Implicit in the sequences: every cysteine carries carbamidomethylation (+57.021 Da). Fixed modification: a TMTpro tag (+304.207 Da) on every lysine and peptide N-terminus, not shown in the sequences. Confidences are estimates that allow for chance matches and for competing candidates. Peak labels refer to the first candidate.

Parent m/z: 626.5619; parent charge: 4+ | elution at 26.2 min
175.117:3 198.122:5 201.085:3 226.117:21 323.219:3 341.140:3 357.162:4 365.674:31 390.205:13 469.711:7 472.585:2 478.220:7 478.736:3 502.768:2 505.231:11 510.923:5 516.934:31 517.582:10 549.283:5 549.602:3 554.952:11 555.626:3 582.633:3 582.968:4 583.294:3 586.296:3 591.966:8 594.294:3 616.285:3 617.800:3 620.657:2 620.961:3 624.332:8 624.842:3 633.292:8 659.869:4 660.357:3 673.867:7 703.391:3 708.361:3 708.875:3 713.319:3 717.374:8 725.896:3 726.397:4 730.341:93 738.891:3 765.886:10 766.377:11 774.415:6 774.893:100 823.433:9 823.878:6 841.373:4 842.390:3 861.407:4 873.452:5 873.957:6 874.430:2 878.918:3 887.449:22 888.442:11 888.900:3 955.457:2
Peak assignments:
175.117,y1
198.122,internal PQ-CO
226.117,internal PQ
341.140,internal DPQ
357.162,y7-NH3 2+
365.674,y7 2+
390.205,y4
469.711,y9-NH3 2+
502.768,b5 2+
505.231,y5
516.934,b11 3+
549.283,b12 3+
591.966,b13 3+
624.332,b8 2+
633.292,y6
673.867,b9 2+
708.875,b10-NH3 2+
713.319,y7-NH3
717.374,b10 2+
730.341,y7
765.886,b11-H2O 2+
766.377,b11-NH3 2+
774.893,b11 2+
841.373,y8-NH3
887.449,b13 2+
955.457,y9
Peptide: RREEEVSGVSDPQPQDAGSR 0.99
Elemental formula: C95[13C]7H168N32[15N]2O39
Monoisotopic mass: 2502.2383 Da
Intensity explained: 73%
Protein: E3 SUMO-protein ligase CBX4 (CBX4, O00257)
Location: 327-346
Protein's organism: Homo sapiens
Measured neutral mass: 2502.218 Da

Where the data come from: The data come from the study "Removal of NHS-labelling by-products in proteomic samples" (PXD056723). The study covers Homo sapiens and Bos taurus. The study develops a post-labelling treatment to reverse over-labelling of serine, threonine and tyrosine residues by NHS-ester isobaric (TMT) reagents, aiming to improve identification and quantitation. A BSA/casein digest was treated with methanol, ammonium hydroxide, hydroxylamine or methylamine, and TMTpro-labelled Expi293 human cell peptides were quenched with Tris, hydroxylamine or methylamine, then pooled and phospho-enriched to test compatibility with phosphopeptides. The sample: strain: Expi293; material: cell line tryptic peptides; treatment: Tris quench. The protease used was trypsin. Acquisition: HCD on Orbitrap Ascend.